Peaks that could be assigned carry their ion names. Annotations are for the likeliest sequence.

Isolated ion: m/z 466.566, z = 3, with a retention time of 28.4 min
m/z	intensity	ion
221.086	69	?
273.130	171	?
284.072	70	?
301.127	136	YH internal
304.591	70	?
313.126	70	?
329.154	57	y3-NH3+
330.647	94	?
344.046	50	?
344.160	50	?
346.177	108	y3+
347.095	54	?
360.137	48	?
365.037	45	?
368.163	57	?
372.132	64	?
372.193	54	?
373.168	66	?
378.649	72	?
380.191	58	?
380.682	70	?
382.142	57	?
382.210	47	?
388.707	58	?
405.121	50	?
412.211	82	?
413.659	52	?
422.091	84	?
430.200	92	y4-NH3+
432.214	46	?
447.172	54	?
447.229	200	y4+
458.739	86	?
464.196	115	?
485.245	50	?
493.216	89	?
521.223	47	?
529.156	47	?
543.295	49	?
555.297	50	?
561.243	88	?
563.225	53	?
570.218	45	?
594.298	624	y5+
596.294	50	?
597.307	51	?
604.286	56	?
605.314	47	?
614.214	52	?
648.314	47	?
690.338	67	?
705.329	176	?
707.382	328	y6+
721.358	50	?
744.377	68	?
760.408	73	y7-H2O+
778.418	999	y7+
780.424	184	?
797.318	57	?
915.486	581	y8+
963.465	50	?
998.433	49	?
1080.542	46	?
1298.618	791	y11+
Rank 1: VGYYHALFTGNR
Assignment confidence: high, 99%
Alternatives: n/a
Formula: C65H92N18O17 | Intensity explained: 53% | Cleavages seen: 7 of 11 | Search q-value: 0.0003 | Termini: one end was not made by the enzyme | Residues the ladder does not order: G2-Y4, G10-R12

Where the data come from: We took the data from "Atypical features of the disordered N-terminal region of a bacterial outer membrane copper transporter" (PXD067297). Species of origin: Caulobacter vibrioides NA1000. Conditions of this sample: strain: NA1000; medium: PYE. Enzyme used for proteolysis: trypsin. For these measurements the instrument was timsTOF Pro.